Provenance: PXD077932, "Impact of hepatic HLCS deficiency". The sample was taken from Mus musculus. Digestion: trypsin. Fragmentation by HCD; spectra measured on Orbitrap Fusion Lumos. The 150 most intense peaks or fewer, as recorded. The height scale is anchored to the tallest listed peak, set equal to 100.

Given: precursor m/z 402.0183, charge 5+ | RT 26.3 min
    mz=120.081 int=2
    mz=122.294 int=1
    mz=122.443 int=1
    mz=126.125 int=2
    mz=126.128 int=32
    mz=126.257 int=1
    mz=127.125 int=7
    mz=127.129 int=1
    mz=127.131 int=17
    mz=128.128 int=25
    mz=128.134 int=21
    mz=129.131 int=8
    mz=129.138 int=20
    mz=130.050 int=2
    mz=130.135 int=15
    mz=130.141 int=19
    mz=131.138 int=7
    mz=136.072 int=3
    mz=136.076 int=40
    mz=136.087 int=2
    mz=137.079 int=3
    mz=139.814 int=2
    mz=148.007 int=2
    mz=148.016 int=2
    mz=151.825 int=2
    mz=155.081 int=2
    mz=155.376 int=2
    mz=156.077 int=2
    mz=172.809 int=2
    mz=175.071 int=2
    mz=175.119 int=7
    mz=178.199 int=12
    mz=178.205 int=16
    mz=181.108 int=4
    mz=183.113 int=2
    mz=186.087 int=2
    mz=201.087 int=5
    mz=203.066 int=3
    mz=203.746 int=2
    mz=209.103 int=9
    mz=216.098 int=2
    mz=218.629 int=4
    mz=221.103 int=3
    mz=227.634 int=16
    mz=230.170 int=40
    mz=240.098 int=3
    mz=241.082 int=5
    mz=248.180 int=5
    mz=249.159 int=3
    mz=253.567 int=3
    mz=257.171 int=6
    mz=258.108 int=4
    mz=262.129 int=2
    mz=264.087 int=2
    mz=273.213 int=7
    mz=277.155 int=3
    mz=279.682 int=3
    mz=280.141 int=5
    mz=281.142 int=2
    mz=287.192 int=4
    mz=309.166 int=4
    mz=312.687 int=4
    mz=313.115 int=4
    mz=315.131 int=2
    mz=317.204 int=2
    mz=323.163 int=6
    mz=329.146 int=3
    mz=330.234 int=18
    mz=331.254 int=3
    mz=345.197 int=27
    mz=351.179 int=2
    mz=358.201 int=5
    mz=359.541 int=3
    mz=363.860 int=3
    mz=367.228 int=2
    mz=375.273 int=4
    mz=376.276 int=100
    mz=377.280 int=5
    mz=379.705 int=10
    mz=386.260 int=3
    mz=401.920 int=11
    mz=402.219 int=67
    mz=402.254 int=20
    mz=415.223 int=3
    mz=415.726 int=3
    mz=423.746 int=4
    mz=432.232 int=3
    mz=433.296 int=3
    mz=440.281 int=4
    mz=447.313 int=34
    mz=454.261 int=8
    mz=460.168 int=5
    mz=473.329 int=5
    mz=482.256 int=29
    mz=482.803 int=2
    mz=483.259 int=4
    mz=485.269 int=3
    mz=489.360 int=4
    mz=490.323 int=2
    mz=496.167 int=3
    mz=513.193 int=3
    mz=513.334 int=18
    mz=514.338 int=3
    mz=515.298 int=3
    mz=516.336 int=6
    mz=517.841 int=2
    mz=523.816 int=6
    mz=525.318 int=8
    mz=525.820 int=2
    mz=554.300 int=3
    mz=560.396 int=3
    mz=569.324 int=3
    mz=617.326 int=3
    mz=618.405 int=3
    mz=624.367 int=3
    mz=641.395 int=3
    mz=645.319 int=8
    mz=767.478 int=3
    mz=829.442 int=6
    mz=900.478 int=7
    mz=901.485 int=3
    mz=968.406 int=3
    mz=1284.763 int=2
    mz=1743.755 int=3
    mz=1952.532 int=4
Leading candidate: (tmt)-DHYLAAHAEQQHK(tmt) (confidence 0.99)
Modifications: a TMT 6/10/11-plex tag on the N-terminus and a TMT 6/10/11-plex tag on K13
Molecular formula: C83[13C]8H138N24[15N]2O25
Monoisotopic mass: 2005.0536 Da
Mass error: +0.8 ppm
Intensity explained: 58%
Cleavages seen: 10 of 12
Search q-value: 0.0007
Protein: Cyclin-T2 (Ccnt2, Q7TQK0)
Position in protein: 451-463
Residues the ladder does not order: A8-Q10
Assigned peaks: 126.13 = reporter ion; 126.13 = reporter ion; 127.13 = reporter ion; 127.13 = reporter ion; 127.13 = reporter ion; 128.13 = reporter ion; 128.13 = reporter ion; 129.13 = reporter ion; 129.14 = reporter ion; 130.14 = reporter ion; 130.14 = reporter ion; 131.14 = reporter ion; 136.08 = imm(Y); 137.08 = imm(Y) M+1; 181.11 = AH-CO internal; 201.09 = AE internal; 209.10 = AH internal; 230.17 = cleaved tag; 240.10 = EQ-H2O internal; 249.16 = YL-CO internal; 257.17 = y2++; 258.11 = EQ internal; 277.16 = YL internal; 280.14 = AAH internal; 312.69 = y3-NH3++; 317.20 = a1; 323.16 = b3++; 329.15 = AEQ internal; 345.20 = b1; 351.18 = AAHA internal; 376.28 = y1; 377.28 = y1 M+1; 379.71 = b4++; 415.22 = b5++; 415.73 = b5++ M+1; 454.26 = a2; 482.26 = b2; 483.26 = b2 M+1; 485.27 = y6++; 513.33 = y2; 514.34 = y2 M+1; 617.33 = a3; 624.37 = y3-NH3; 641.40 = y3; 645.32 = b3; 829.44 = b5; 900.48 = b6; 901.49 = b6 M+1